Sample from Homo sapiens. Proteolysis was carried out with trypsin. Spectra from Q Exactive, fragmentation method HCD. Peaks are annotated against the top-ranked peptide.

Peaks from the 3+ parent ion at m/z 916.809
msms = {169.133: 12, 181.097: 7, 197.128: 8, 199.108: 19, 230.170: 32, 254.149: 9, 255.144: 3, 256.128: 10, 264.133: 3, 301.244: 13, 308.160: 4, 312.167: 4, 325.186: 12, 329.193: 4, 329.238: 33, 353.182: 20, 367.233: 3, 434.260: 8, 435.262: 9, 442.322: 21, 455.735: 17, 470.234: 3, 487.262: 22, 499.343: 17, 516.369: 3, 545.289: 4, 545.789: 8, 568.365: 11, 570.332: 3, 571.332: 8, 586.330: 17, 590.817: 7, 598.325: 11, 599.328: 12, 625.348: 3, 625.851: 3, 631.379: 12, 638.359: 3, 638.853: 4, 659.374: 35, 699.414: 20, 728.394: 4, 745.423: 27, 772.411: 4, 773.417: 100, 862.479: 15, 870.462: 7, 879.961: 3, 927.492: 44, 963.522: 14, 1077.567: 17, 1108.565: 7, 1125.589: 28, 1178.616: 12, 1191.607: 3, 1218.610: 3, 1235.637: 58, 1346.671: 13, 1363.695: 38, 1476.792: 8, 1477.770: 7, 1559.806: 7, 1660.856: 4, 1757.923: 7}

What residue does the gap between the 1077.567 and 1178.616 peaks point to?
Here the gap is 101.049, a match for threonine (T) with its residue mass of 101.048.

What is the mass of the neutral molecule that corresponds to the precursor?
2747.405 Da, i.e. (m/z − 1.00728) × 3.

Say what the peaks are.
329.193 y(3)
487.262 y(5)
586.330 y(6)
699.414 y(7)
862.479 y(8)
963.522 y(9)
1077.567 y(10)
1178.616 y(11)
1235.637 y(12)
1363.695 y(13)
1476.792 y(14)
329.238 b(1)
442.322 b(2)
499.343 b(3)
659.374 b(4)
773.417 b(5)
870.462 b(6)
927.492 b(7)
255.144 y(2)-NH3
312.167 y(3)-NH3
470.234 y(5)-NH3
1218.610 y(12)-NH3
1346.671 y(13)-NH3
1559.806 y(15)-H2O
1660.856 y(16)-CH4SO
1757.923 y(17)-CH4SO
301.244 a(1)
631.379 a(4)
745.423 a(5)
256.128 internal TGP
230.170 intact tag

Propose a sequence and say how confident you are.
[TMT6plex]-VLGC[Carbamidomethyl]NPGPM[Oxidation]TLQGTNTYLVGTGPR, 0.99

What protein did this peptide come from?
Endoribonuclease LACTB2 (LACTB2, Q53H82), residues 18 to 41.